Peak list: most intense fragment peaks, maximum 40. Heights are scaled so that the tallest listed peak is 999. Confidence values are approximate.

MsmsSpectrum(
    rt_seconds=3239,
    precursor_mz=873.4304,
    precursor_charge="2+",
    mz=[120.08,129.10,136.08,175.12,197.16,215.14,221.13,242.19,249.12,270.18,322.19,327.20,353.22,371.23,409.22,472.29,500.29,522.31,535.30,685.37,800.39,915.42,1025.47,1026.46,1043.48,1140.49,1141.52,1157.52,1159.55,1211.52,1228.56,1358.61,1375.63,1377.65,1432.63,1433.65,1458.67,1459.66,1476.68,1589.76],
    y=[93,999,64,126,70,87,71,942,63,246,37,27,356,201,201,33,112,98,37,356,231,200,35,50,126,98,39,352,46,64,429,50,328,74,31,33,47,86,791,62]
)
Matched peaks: a1 129.10 | a2 242.19 | y12 1476.68 | y10 1228.56 | b3-H2O 353.22 | y5 685.37 | y9 1157.52 | y11 1375.63 | b2 270.18 | y6 800.39 | b3 371.23 | y3 409.22 | y7 915.42 | y1 175.12 | y8 1043.48 | b4-H2O 500.29 | y4 522.31 | y9-NH3 1140.49 | immonium F 120.08 | internal IT 215.14 | internal TF-CO 221.13 | immonium Y 136.08 | internal TF 249.12 | y13 1589.76 | y8-NH3 1026.46 | y11-NH3 1358.61 | y12-H2O 1458.67 | y2 322.19 | y8-H2O 1025.47
Peptide call: (+57.02)-VITFANQDDYISFR, moderate
Neutral mass: 1744.846 Da

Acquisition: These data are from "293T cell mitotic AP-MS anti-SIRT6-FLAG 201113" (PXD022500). The biological material was derived from Homo sapiens. Recorded for this sample: strain: HEK293T; material: cells; treatment: paclitaxel (mitotic arrest); time: mitosis; medium: DMEM with 10% fetal bovine serum; extract: anti-FLAG immunoprecipitation, in-gel digest. Enzyme used for proteolysis: trypsin. Acquisition: HCD on Q Exactive HF.